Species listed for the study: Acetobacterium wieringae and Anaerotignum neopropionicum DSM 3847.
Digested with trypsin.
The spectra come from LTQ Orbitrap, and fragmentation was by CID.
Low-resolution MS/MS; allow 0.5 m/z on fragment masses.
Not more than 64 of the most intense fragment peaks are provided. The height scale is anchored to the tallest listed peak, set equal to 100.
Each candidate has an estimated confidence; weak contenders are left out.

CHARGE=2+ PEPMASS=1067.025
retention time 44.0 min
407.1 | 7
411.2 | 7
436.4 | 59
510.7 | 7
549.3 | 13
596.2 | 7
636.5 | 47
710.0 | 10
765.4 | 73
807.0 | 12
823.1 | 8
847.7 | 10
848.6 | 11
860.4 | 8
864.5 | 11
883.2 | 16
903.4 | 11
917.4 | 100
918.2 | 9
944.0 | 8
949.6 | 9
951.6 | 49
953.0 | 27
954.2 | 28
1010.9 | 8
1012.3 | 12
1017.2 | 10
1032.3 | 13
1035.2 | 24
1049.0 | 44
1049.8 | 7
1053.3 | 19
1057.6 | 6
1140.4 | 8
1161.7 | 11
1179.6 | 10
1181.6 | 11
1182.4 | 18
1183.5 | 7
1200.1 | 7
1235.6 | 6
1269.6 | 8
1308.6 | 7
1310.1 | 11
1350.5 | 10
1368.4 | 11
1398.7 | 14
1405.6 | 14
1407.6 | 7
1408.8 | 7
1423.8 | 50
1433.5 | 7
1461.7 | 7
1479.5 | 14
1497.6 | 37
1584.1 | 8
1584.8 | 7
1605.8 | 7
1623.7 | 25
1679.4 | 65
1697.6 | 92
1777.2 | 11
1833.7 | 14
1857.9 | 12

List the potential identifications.
DLAPISIDEVESVESIC(cam)TR
Match confidence: very strong, 99%

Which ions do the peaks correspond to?
436.4  y3
549.3  y4
636.5  y5
765.4  y6
864.5  y7
917.4  y16(2+)
944.0  y17-H2O(2+)
951.6  y8
953.0  y17(2+)
954.2  b9
1053.3  b10
1161.7  y10-H2O
1179.6  y10
1182.4  b11
1183.5  b11+i
1269.6  b12
1308.6  y11
1350.5  b13-H2O
1405.6  y12-H2O
1423.8  y12
1479.5  b14-H2O
1497.6  b14
1584.8  b15
1605.8  y14-H2O
1623.7  y14
1697.6  b16
1833.7  y16
1857.9  b17

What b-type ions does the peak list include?
b9, b10, b11, b12, b14, b15, b16 and b17.

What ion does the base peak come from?
What appears at m/z 917.4 is y16(2+), namely the last 16 residues (PISIDEVESVESICTR), charge 2+.

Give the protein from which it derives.
Glutamate synthase large subunit (gltB, A0A5D0WR39, Acetobacterium wieringae), residues 860 to 878 (not unique: other genes encoding it, 1).